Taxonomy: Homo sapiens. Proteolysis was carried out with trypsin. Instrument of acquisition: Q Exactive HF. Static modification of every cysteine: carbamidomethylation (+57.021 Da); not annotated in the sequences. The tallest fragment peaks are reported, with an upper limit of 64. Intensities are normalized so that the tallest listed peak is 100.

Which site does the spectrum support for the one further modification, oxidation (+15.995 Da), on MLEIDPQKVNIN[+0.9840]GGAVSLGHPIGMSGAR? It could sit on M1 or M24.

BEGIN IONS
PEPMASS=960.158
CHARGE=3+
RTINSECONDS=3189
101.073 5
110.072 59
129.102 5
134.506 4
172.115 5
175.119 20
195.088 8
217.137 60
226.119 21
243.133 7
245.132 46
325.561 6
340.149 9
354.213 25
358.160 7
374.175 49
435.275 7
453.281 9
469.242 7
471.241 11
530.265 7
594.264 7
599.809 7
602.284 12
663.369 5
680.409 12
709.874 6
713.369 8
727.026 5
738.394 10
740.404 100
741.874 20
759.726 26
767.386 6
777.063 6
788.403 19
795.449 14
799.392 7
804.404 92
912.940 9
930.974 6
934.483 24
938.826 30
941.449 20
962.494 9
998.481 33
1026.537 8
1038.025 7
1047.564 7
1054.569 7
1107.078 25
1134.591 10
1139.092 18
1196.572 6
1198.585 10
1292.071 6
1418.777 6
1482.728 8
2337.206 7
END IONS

M24 bears the modification, and the peptide is MLEIDPQKVNIN[+0.9840]GGAVSLGHPIGM[+15.9949]SGAR. The ions b2 at 245.132, b3 at 374.175 and y8 at 804.404 fit M24 and not M1.

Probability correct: 0.98
Peaks accounted for: 175.12 y1; 594.26 y6; 804.40 y8; 941.45 y9; 471.24 y9^2; 998.48 y10; 1198.59 y12; 599.81 y12^2; 713.37 y15^2; 1482.73 y16; 741.87 y16^2; 799.39 y17^2; 912.94 y19^2; 962.49 y20^2; 1026.54 y21^2; 1139.09 y23^2; 245.13 b2; 374.18 b3; 602.28 b5; 1054.57 b9; 1038.03 b20^2; 530.27 y6-CH4SO; 740.40 y8-CH4SO; 934.48 y10-CH4SO; 1047.56 y11-CH4SO; 709.87 y16-CH4SO^2; 469.24 b4-H2O; 1134.59 b22-NH3^2; 217.14 a2; 938.83 parent-CH4SO^3; 195.09 internal GH; 226.12 internal PQ; 243.13 internal LE; 340.15 internal EID-H2O; 354.21 internal PQK; 358.16 internal EID; 453.28 internal PQKV; 680.41 internal PQKVNI; 110.07 Imm-H